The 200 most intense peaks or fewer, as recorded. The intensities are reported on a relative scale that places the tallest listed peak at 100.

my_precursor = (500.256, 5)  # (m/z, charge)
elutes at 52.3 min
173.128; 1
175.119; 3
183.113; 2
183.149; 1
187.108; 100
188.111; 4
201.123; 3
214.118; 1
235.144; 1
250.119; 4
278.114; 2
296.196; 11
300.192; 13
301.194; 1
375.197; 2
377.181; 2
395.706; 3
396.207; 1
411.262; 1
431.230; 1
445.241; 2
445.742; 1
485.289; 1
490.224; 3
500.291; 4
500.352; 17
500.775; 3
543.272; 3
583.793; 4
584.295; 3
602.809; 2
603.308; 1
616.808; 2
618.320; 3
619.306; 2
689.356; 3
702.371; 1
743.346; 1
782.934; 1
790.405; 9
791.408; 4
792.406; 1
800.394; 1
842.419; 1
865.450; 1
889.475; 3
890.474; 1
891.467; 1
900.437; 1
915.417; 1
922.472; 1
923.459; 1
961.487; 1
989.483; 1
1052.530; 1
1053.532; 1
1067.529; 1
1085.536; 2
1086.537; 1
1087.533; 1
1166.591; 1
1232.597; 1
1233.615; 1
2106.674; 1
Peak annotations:
y1	175.119
y3	375.197
y4	490.224
y5	618.320
y6	689.356
y7	790.405
y7^2	395.706
y8	889.475
y8^2	445.241
y9	1052.530
y10^2	583.793
b9	865.450
b11	1085.536
b11^2	543.272
b12	1232.597
b12^2	616.808
b11-18	1067.529
GYG internal	278.114
VNY internal	377.181
y7^2+i	396.207
y8^2+i	445.742
y10^2+i	584.295
y7+i	791.408
y7+2i	792.406
y8+i	890.474
y9+i	1053.532
b11+i	1086.537
b11+2i	1087.533
Call: DKVAGHSLGYGFVNYVTAKDAER [90%]
PTMs: none
Matched intensity: 25%
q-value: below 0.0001
Protein match: ELAV-like protein 1 (Elavl1, P70372)
Protein's organism: Mus musculus
Neutral mass: 2496.244 Da
Order not shown by the fragments: D1-G9, Y10-G11, A21-E22

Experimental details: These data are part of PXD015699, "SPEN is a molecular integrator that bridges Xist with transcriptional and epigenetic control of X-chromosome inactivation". Taxon: Mus musculus. Experimental condition: material: nuclear extract; extract: GFP-trap immunoprecipitate. Digestion protease: trypsin. Acquired on Q Exactive HF-X with HCD.